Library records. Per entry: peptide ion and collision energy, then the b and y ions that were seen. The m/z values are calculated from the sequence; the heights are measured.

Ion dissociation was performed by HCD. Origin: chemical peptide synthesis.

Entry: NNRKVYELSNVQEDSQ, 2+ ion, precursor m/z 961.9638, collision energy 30
147.076 [59] (y1)
234.108 [59] (y2)
513.289 [36] (b4)
606.237 [68] (y5)
609.815 [23] (b10++)
612.358 [100] (b5)
659.349 [32] (b11++)
723.378 [32] (b12++)
775.421 [36] (b6)
845.413 [95] (b14++)
888.929 [36] (b15++)
904.464 [91] (b7)
1017.548 [86] (b8)
1218.623 [45] (b10)
1317.691 [68] (b11)

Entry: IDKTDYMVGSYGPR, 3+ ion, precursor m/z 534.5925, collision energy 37
175.119 [11] (y1)
229.118 [2] (b2)
246.632 [2] (y4++)
272.172 [5] (y2)
290.148 [2] (y5++)
329.193 [22] (y3)
357.213 [3] (b3)
368.679 [1] (b6++)
458.261 [2] (b4)
492.257 [18] (y4)
573.288 [4] (b5)
579.289 [19] (y5)
623.282 [4] (y11++)
636.310 [100] (y6)
735.378 [33] (y7)
866.419 [4] (y8)
867.392 [12] (b7)
1144.509 [1] (y10)
1245.557 [2] (y11)

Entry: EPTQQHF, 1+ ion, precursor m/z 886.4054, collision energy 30
303.145 [100] (y2)
456.209 [10] (b4)
559.262 [8] (y4)
584.267 [13] (b5)
660.310 [17] (y5)
721.326 [35] (b6)
757.363 [26] (y6)

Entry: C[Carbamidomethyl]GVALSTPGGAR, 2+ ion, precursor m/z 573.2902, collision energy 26
175.119 [2] (y1)
218.059 [28] (b2)
317.128 [89] (b3)
388.165 [35] (b4)
457.252 [31] (y5)
501.249 [16] (b5)
558.299 [22] (y6)
588.281 [3] (b6)
645.331 [91] (y7)
689.329 [1] (b7)
758.416 [61] (y8)
829.453 [100] (y9)
928.521 [11] (y10)
985.543 [4] (y11)

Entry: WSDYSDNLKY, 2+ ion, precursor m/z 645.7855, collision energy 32
182.081 [18] (y1)
274.119 [20] (b2)
310.176 [77] (y2)
389.146 [16] (b3)
423.260 [13] (y3)
537.303 [16] (y4)
652.330 [19] (y5)
739.362 [53] (y6)
902.425 [43] (y7)
981.395 [4] (b8)
1017.452 [63] (y8)
1104.484 [100] (y9)

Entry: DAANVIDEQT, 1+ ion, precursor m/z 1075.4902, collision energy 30
187.071 [13] (b2)
248.124 [7] (y2)
258.108 [20] (b3)
372.151 [69] (b4)
471.220 [100] (b5)
584.304 [11] (b6)
605.278 [3] (y5)
699.331 [4] (b7)
828.373 [6] (b8)

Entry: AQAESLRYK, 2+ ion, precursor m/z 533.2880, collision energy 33
147.113 [3] (y1)
200.103 [45] (b2)
271.140 [9] (b3)
310.176 [3] (y2)
333.700 [2] (y5++)
398.222 [1] (y6++)
433.740 [7] (y7++)
466.277 [4] (y3)
497.769 [4] (y8++)
579.361 [6] (y4)
666.393 [28] (y5)
756.400 [3] (b7)
795.436 [30] (y6)
866.473 [100] (y7)
919.463 [1] (b8)
994.532 [1] (y8)

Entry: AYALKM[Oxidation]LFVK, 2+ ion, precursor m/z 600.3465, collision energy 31
147.113 [100] (y1)
235.108 [91] (b2)
246.181 [38] (y2)
306.145 [85] (b3)
391.236 [9] (y6++)
393.250 [9] (y3)
419.229 [7] (b4)
447.778 [23] (y7++)
483.296 [76] (y8++)
564.828 [34] (y9++)
653.369 [32] (y5)
694.359 [10] (b6)
781.464 [62] (y6)
807.443 [32] (b7)
894.548 [34] (y7)
954.512 [23] (b8)
965.585 [71] (y8)

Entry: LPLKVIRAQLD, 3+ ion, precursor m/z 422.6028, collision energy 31
134.045 [82] (y1)
211.144 [73] (b2)
247.129 [19] (y2)
324.228 [8] (b3)
410.792 [6] (b7++)
446.311 [5] (b8++)
452.323 [6] (b4)
471.790 [27] (y8++)
510.340 [100] (b9++)
528.332 [10] (y9++)
551.392 [6] (b5)
566.882 [5] (b10++)
576.859 [33] (y10++)
602.326 [13] (y5)
715.410 [39] (y6)
814.478 [66] (y7)
891.614 [4] (b8)
942.573 [56] (y8)
1019.672 [10] (b9)
1055.657 [16] (y9)

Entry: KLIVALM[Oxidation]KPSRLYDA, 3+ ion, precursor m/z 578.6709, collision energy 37
205.082 [7] (y2)
242.186 [9] (b2)
355.270 [7] (b3)
411.211 [7] (y7++)
454.339 [4] (b4)
475.259 [4] (y8++)
525.376 [12] (b5)
548.776 [4] (y9++)
605.318 [4] (y10++)
637.330 [1] (y5)
638.460 [9] (b6)
640.837 [7] (y11++)
690.371 [6] (y12++)
724.362 [6] (y6)
746.913 [4] (y13++)
821.415 [100] (y7)
949.510 [21] (y8)
1096.546 [6] (y9)
1209.630 [3] (y10)
1280.667 [4] (y11)
1379.735 [1] (y12)

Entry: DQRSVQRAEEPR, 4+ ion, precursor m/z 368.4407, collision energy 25
136.589 [2] (y2++)
175.119 [5] (y1)
200.601 [3] (b3++)
244.093 [2] (b2)
244.117 [5] (b4++)
272.172 [54] (y2)
295.823 [1] (y7+++)
379.201 [8] (y6++)
400.194 [3] (b3)
401.214 [3] (y3)
409.890 [42] (y10+++)
435.731 [3] (b7++)
443.230 [100] (y7++)
452.576 [24] (y11+++)
487.226 [10] (b4)
492.765 [9] (y8++)
530.257 [2] (y4)
535.771 [7] (b9++)
536.281 [10] (y9++)
586.294 [3] (b5)
601.294 [2] (y5)

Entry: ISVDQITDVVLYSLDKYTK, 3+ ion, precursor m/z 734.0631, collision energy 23
147.113 [9] (y1)
201.123 [57] (b2)
415.219 [9] (b4)
539.319 [4] (y4)
543.277 [9] (b5)
656.361 [4] (b6)
722.390 [17] (y12++)
772.914 [43] (y13++)
829.456 [30] (y14++)
854.462 [9] (y7)
893.485 [30] (y15++)
950.999 [100] (y16++)
971.504 [4] (b9)
1000.533 [91] (y17++)
1017.525 [9] (y8)
1044.049 [87] (y18++)
1070.573 [9] (b10)
1130.609 [4] (y9)

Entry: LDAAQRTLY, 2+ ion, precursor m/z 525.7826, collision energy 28
182.081 [97] (y1)
229.118 [69] (b2)
295.165 [7] (y2)
300.155 [26] (b3)
328.180 [2] (b6++)
371.193 [7] (b4)
376.208 [2] (y6++)
378.704 [12] (b7++)
411.727 [4] (y7++)
435.246 [7] (b8++)
552.314 [19] (y4)
655.352 [7] (b6)
680.373 [48] (y5)
751.410 [49] (y6)
756.400 [25] (b7)
822.447 [100] (y7)
869.484 [33] (b8)
937.474 [63] (y8)

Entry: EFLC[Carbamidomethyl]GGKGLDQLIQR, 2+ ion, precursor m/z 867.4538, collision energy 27
175.119 [19] (y1)
277.118 [32] (b2)
303.178 [23] (y2)
390.202 [16] (b3)
416.262 [13] (y3)
529.346 [6] (y4)
550.233 [6] (b4)
592.841 [10] (y11++)
657.404 [74] (y5)
672.856 [84] (y12++)
729.398 [81] (y13++)
772.431 [23] (y6)
792.371 [16] (b7)
802.932 [32] (y14++)
849.392 [13] (b8)
885.515 [10] (y7)
942.537 [100] (y8)
962.476 [10] (b9)
1070.632 [16] (y9)
1077.503 [45] (b10)
1127.653 [19] (y10)
1184.675 [52] (y11)
1318.646 [6] (b12)
1344.705 [29] (y12)
1431.730 [6] (b13)